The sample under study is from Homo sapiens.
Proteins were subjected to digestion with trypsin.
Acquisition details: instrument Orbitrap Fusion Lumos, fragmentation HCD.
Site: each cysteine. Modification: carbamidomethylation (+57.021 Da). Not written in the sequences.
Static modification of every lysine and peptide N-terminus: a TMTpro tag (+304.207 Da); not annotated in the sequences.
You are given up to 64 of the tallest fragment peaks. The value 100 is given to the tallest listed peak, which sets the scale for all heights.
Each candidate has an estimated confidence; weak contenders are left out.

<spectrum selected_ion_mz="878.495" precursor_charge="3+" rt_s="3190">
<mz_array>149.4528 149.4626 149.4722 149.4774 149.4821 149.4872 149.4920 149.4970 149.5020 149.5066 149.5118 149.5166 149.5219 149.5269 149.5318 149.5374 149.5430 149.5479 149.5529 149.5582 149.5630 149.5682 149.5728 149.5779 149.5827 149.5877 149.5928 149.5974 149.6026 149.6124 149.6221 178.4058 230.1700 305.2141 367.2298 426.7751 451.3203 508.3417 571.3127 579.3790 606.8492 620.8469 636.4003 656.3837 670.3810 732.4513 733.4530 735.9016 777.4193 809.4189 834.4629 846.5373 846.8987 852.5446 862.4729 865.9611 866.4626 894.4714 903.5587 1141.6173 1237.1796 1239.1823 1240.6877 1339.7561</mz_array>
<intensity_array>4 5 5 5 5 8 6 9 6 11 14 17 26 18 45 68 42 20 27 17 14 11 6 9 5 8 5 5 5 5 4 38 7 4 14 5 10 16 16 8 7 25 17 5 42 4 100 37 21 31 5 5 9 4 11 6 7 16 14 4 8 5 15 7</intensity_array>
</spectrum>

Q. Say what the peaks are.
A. 305.2141 [whole tag], 367.2298 [y5++], 426.7751 [b2++], 451.3203 [y1+], 508.3417 [y2+], 571.3127 [b4++], 579.3790 [y3+], 620.8469 [b5++], 636.4003 [y4+], 670.3810 [b6++], 733.4530 [y5+], 735.9016 [b7++], 809.4189 [b8++], 846.5373 [y6+], 852.5446 [b2+], 865.9611 [b9++], 866.4626 [b9++ isotope], 894.4714 [b10++], 903.5587 [y7+], 1141.6173 [b4+], 1240.6877 [b5+], 1339.7561 [b6+]

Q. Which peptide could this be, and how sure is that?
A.
#1 KDCEVVMM[Oxidation]IGLPGAGK | 0.98